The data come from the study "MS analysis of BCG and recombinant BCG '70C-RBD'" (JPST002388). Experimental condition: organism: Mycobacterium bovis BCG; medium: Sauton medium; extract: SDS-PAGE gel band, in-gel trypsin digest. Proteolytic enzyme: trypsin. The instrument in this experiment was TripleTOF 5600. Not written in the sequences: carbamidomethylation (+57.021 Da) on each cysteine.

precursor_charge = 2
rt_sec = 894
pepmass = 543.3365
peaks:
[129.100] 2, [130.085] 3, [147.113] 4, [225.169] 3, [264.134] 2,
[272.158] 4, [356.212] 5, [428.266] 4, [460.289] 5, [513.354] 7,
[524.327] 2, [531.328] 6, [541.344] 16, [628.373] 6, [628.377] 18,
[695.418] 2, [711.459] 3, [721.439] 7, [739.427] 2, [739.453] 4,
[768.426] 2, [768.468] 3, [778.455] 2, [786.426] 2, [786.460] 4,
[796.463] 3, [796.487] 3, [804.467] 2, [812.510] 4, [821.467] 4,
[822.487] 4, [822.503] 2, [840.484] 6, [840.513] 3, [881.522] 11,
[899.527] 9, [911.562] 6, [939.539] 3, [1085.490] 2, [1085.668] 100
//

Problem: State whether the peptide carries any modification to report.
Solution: No reportable modification.

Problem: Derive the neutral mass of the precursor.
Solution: 1084.658 Da [(m/z − 1.00728) × 2].

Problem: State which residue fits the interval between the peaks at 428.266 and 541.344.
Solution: gap=113.078; residue=leucine or isoleucine (L/I); residue mass=113.084

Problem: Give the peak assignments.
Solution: y1-NH3 at 130.085, y1 at 147.113, b4 at 428.266, b5-NH3 at 524.327, b5 at 541.344, b7-H2O at 721.439, b7 at 739.453, b8-H2O at 822.487, b8 at 840.484, y9-H2O at 911.562, p at 1085.668

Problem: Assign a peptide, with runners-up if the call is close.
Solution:
#1 RLASLPTTVK (confidence 99%)

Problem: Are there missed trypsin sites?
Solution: Yes, 1: after R1.

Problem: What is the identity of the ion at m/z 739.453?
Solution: Ion: b7. m/z: 739.453. Corresponds to the first 7 residues (RLASLPT), charge 1+.